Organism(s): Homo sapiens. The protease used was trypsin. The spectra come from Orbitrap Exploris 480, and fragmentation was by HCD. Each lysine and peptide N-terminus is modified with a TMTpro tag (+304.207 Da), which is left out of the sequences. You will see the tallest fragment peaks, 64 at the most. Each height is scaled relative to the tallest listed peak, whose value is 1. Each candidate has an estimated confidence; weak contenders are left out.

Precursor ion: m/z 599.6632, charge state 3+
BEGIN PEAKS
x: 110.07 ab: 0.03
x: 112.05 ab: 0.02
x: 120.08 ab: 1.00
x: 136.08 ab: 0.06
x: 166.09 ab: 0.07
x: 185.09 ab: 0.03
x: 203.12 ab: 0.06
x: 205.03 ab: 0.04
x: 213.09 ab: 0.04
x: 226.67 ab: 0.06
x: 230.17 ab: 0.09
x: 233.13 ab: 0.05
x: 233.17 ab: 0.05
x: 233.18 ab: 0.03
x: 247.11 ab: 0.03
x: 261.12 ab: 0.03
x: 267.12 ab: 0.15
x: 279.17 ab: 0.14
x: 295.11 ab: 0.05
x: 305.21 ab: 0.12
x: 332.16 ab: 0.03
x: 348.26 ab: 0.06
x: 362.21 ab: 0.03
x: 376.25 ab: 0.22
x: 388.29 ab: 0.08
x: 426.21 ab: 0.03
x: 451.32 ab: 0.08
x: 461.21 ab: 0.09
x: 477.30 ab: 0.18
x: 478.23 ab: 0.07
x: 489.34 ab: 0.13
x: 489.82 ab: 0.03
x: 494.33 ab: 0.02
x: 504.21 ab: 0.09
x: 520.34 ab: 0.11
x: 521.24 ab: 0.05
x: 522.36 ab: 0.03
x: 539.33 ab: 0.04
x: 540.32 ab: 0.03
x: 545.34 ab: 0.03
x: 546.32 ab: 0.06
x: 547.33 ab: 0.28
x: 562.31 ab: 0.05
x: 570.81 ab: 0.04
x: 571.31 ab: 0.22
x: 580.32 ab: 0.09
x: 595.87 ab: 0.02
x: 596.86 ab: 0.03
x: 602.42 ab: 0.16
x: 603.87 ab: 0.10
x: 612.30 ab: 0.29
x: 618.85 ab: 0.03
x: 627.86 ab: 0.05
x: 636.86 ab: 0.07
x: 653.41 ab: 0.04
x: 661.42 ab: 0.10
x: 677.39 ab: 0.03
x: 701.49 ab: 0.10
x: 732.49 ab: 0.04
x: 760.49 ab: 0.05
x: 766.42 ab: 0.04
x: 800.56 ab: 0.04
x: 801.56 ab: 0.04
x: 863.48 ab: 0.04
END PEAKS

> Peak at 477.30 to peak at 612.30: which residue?
The gap is 135.00, which matches cysteine (C) with dioxidation, residue mass 135.00.

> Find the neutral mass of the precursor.
1795.968 Da, which is the difference m/z − 1.00728 multiplied by 3.

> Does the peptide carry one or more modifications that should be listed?
Yes. Modification list: dioxidation on C3 and oxidation on M8.

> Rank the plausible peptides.
#1 ATC[+31.9898]KDLVM[+15.9949]FI | probable, 90%

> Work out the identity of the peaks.
120.08 is imm F, 247.11 is internal VM[+15.9949], 267.12 is internal M[+15.9949]F-CO, 279.17 is y2, 295.11 is internal M[+15.9949]F, 305.21 is tag ion, 348.26 is a1, 362.21 is y3-CH4SO, 376.25 is b1, 426.21 is y3, 477.30 is b2, 571.31 is b5-H2O++, 580.32 is b5++, 612.30 is b3, 627.86 is b6-H2O++, 636.86 is b6++, 661.42 is internal KDL, 677.39 is b7-H2O++, 760.49 is internal KDLV

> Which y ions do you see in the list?
y2 and y3.

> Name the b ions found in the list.
b1, b2, b3, b5 and b6.